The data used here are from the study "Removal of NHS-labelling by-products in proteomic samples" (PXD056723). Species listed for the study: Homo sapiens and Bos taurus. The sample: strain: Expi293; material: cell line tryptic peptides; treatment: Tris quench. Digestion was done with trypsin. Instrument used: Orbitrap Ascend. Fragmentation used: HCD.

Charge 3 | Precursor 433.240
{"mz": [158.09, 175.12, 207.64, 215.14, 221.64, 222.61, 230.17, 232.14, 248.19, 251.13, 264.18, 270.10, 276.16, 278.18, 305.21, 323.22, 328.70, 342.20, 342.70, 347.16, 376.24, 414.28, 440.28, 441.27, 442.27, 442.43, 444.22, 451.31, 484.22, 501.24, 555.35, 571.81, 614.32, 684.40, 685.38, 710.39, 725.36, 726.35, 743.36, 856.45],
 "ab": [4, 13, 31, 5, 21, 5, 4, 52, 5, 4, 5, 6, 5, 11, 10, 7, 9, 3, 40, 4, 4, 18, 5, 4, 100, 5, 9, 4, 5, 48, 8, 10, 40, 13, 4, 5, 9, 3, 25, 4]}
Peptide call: [TMTpro]-HIEIGPDGR (99%)
Modified residues: a TMTpro tag on the N-terminus
Calculated monoisotopic mass: 1296.7111 Da
Share of listed intensity explained: 79%
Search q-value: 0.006
Termini: one end was not made by the enzyme
Peak labels: 158.09 -> y1-17 | 175.12 -> y1 | 221.64 -> b1^2 | 222.61 -> y4^2 | 232.14 -> y2 | 270.10 -> int(GPD) | 278.18 -> b2^2 | 305.21 -> intact tag | 342.70 -> b3^2 | 347.16 -> y3 | 414.28 -> a1 | 442.27 -> b1 | 444.22 -> y4 | 484.22 -> y5-17 | 501.24 -> y5 | 555.35 -> b2 | 614.32 -> y6 | 684.40 -> b3 | 725.36 -> y7-18 | 743.36 -> y7 | 856.45 -> y8